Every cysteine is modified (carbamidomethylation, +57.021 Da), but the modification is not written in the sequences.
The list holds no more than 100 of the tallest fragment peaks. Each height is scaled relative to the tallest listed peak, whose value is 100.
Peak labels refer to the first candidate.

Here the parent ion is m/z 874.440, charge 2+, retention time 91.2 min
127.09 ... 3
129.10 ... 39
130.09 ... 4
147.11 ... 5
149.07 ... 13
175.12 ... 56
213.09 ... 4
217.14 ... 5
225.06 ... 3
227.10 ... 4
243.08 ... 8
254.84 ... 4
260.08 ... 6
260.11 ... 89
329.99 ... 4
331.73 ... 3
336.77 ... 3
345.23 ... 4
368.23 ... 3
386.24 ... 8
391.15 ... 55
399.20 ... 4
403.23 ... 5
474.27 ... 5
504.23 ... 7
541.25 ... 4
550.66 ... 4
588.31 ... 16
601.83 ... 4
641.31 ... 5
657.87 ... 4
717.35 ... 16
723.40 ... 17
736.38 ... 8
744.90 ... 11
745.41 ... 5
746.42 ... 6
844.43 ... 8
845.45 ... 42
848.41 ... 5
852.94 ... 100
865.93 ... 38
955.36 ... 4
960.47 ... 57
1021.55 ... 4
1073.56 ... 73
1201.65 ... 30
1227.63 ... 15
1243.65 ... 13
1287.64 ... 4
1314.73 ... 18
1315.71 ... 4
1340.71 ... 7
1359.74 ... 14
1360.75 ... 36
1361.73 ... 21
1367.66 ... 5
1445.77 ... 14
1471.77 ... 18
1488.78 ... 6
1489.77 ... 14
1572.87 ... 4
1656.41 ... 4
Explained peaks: {"y1+ +R": 175.12, "y3+ +LD": 403.23, "y4+ +A": 474.27, "y5+ +N": 588.31, "y6+ +E": 717.35, "y7+ +K": 845.45, "y8+ +D": 960.47, "y9+ +L": 1073.56, "y10+ +K": 1201.65, "y11+ +L": 1314.73, "y11++": 657.87, "y12+ +M": 1445.77, "y12++": 723.40, "precursor-NH3++": 865.93}
Peptide: [Carbamyl]-MQMLKLDKENALDR
Reliability: very low
Other possibilities: [Carbamyl]-MQMLKLDKENAIDR - very low; MQMLK[Carbamyl]LDKENALDR - very low
Neutral mass: 1746.865 Da

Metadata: The sample was sourced from Homo sapiens. Sample conditions: material: saphenous vein tissue; clinical group: varicose vein; extract: 0.5 M NaCl extract. The digest was prepared with trypsin. Peptides were fragmented with HCD.